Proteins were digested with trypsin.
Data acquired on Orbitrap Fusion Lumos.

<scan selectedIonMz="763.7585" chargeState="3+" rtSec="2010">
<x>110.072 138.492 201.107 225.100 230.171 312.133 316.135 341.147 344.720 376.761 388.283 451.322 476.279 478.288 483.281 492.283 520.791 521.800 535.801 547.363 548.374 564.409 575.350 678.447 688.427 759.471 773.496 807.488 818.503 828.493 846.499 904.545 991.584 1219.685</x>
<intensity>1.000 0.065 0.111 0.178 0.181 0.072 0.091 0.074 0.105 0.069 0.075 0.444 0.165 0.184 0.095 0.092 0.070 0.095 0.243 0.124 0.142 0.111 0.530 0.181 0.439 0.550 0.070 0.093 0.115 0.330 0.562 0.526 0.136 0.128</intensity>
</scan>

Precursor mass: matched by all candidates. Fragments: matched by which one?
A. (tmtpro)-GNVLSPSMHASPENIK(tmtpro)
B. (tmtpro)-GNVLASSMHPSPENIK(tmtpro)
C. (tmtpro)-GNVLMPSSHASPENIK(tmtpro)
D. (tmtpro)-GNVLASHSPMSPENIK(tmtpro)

D fits best. Ion types: b and y; matched: 9 for A, 11 for B, 9 for C and 14 for D.

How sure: almost certain, 99%
Identified fragments:
imm. H: 110.072
SH internal: 225.100
SHS internal: 312.133
SPM internal: 316.135
PEN internal: 341.147
y1: 451.322
b2: 476.279
b7-H2O^2: 483.281
b7^2: 492.283
b8^2: 535.801
a3: 547.363
y2: 564.409
b3: 575.350
y3: 678.447
b4: 688.427
b5: 759.471
y4: 807.488
a6: 818.503
b6-H2O: 828.493
b6: 846.499
y5: 904.545
y6: 991.584
y8: 1219.685